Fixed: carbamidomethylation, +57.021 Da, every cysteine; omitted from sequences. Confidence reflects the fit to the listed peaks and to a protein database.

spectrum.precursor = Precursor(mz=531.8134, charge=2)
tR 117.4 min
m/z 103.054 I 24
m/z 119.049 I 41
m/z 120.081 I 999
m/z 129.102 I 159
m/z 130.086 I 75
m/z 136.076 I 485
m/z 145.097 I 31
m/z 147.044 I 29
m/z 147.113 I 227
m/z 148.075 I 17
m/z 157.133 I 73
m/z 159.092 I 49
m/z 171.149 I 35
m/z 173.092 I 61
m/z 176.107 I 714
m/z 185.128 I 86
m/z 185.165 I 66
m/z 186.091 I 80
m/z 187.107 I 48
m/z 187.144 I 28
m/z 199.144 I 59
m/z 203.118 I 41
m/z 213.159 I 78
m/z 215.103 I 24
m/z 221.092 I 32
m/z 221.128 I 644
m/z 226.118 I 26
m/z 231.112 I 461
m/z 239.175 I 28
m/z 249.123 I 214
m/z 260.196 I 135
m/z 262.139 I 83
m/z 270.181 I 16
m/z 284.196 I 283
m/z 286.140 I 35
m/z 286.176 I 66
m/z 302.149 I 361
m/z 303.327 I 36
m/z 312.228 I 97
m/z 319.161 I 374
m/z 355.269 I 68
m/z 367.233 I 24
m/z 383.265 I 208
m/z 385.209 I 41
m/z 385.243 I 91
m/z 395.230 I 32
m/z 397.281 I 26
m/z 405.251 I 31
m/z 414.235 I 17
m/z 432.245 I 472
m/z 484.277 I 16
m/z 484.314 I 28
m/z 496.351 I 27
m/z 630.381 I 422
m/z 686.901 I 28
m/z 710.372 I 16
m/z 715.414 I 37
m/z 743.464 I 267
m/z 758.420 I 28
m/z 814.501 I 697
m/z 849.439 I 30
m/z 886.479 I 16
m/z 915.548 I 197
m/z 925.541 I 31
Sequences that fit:
1. FTALVVIGDK (very strong)
Elemental formula: C50H83N11O14
Precursor error: +0.1 ppm
Intensity explained: 75%
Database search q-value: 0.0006
Observed mass: 1061.612 Da
Order not fixed by the main ion series: none
Peak assignments:
120.081: imm(F)
129.102: y1-H2O
130.086: y1-NH3
145.097: int(TA-CO)
147.113: y1
157.133: int(AL-CO)
171.149: int(VV-CO)
173.092: int(TA)
185.128: int(AL)
185.165: int(LV-CO)
199.144: int(VV)
213.159: int(LV)
221.128: a2
231.112: b2-H2O
249.123: b2
262.139: y2
270.181: int(VIG)
284.196: int(ALV)
286.140: int(IGD)
286.176: int(TAL)
302.149: b3-H2O
312.228: int(LVV)
319.161: y3
383.265: int(ALVV)
385.209: int(VIGD)
385.243: int(TALV)
414.235: y4-H2O
432.245: y4
630.381: y6
743.464: y7
814.501: y8
915.548: y9

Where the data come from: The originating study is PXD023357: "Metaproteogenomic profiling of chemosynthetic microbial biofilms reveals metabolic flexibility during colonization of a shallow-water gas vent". Sample conditions: organism: microbial mat metagenome (Epsilon- and Gammaproteobacteria); material: filamentous microbial biofilm; setting: shallow-water marine gas vent, about 3 m depth; extract: total protein, Laemmli buffer and urea, in-gel trypsin digest; method: label-free nanoLC-MS/MS, C18, Q Exactive HF, data-dependent acquisition. Protease used: trypsin.